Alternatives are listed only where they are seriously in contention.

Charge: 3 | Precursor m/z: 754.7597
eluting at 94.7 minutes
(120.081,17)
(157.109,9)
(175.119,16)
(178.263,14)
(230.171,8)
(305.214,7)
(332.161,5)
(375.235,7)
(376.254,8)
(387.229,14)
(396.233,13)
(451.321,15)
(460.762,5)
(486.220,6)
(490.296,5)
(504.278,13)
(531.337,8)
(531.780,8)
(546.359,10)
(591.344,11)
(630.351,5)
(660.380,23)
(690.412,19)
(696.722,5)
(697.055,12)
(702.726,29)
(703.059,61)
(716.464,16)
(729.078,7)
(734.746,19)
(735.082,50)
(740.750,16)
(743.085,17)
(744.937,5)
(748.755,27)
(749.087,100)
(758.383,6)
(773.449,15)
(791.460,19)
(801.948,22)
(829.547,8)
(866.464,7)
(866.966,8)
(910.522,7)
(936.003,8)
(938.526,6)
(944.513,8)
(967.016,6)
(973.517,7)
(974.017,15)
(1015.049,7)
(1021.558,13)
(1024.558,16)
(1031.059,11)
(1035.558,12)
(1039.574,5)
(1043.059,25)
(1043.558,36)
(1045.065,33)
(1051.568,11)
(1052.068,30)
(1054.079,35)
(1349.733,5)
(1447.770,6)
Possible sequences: {"[TMTpro]-AGLLGLLEEMRDERLSR": "99%"}
Modified residues: a TMTpro tag on the N-terminus; Formula: C90[13C]7H169N27[15N]2O30S; Precursor error: +3.8 ppm; Intensity explained: 31%; Backbone bonds with an ion: 9 of 16; Measured neutral mass: 2261.257 Da
Annotation: 157.109 is y1-H2O+, 175.119 is y1+, 305.214 is whole tag, 375.235 is y3+, 376.254 is b1+, 531.337 is y4+, 531.780 is y8++, 546.359 is b3+, 660.380 is y5+, 716.464 is b5+, 748.755 is parent-H2O+++, 749.087 is parent-NH3+++, 758.383 is y6-NH3+, 801.948 is b12++, 829.547 is b6+, 866.464 is b13++, 866.966 is b13++ M+1, 936.003 is b14-NH3++, 944.513 is b14++

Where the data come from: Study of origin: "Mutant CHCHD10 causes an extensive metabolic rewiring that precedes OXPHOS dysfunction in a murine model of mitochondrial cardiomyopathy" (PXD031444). The biological material was derived from Mus musculus. Sample conditions: material: heart. Protein cleavage by trypsin. Spectra from Orbitrap Fusion Lumos, fragmentation method HCD.